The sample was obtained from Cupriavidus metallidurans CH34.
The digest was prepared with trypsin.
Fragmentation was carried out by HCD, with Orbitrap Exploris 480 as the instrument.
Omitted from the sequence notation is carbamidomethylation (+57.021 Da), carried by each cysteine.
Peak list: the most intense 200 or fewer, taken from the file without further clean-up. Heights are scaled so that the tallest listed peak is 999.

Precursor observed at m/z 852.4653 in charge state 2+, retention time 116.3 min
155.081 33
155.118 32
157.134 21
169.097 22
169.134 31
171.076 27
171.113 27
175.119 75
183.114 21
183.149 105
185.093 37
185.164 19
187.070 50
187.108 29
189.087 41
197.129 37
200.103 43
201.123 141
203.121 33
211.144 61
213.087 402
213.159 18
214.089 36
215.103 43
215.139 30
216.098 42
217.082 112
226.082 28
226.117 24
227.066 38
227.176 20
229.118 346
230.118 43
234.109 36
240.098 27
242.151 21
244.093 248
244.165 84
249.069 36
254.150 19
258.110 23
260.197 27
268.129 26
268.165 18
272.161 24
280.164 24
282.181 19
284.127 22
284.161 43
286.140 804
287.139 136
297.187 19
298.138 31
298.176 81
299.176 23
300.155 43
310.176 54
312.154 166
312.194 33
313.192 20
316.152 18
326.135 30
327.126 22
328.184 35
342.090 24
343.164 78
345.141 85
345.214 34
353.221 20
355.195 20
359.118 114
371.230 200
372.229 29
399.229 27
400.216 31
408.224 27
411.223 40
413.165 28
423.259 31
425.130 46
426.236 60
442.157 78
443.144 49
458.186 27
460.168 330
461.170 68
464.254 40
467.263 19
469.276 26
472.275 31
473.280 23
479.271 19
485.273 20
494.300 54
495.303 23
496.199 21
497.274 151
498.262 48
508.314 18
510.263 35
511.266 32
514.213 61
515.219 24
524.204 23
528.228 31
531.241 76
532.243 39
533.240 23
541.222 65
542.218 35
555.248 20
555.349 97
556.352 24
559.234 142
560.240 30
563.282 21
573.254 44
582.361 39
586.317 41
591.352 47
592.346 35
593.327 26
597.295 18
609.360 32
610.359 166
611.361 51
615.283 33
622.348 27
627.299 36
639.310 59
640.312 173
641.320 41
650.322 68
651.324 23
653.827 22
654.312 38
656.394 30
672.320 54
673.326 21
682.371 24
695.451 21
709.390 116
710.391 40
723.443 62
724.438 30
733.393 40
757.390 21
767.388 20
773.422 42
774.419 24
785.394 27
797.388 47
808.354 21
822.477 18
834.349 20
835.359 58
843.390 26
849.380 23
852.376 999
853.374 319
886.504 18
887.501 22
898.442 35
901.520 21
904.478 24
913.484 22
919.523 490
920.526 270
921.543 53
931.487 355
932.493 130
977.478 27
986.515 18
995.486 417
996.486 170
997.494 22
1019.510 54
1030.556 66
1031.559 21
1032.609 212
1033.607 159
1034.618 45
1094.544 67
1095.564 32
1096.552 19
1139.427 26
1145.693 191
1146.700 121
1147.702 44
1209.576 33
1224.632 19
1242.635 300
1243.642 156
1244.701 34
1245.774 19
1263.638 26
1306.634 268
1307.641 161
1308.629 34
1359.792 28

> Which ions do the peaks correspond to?
310.176 y(2) +YK, 423.259 y(3) +L, 494.300 y(4) +A, 622.348 y(5) +Q, 709.390 y(6) +S, 822.477 y(7) +I, 919.523 y(8) +P, 1032.609 y(9) +L, 1145.693 y(10) +I, 1359.792 y(12) +DV, 217.082 b(2) +TD, 345.141 b(3) +Q, 460.168 b(4) +D, 559.234 b(5) +V, 672.320 b(6) +I, 785.394 b(7) +L, 901.520 y(8)-18, 327.126 b(3)-18, 442.157 b(4)-18, 443.144 b(4)-17, 541.222 b(5)-18, 654.312 b(6)-18, 767.388 b(7)-18, 189.087 a(2), 531.241 a(5), 280.164 int PIS-18, 298.176 int PIS, 328.184 int DVI, 343.164 int QDV, 359.118 int DQD, 400.216 int ISQA, 426.236 int PISQ, 458.186 int DQDV, 497.274 int PISQA, 610.359 int PISQAL, 299.176 int PIS isotope, 461.170 b(4) isotope, 495.303 y(4) isotope, 532.243 a(5) isotope, 560.240 b(5) isotope, 611.361 int PISQAL isotope, 673.326 b(6) isotope, 710.391 y(6) isotope, 920.526 y(8) isotope, 1033.607 y(9) isotope, 1034.618 y(9) 2nd isotope, 1146.700 y(10) isotope, 1147.702 y(10) 2nd isotope

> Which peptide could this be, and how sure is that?
1) TDQDVILPISQALYK, 99%
Looks chimeric with: VEGLPDVPTFGEM(+15.99)GLK (2+), giving 229.118 b(2), 260.197 y(2), 286.140 b(3), 464.254 y(4), 650.322 y(6), 797.388 y(7), 995.486 y(9), 1209.576 y(11), 1306.634 y(12)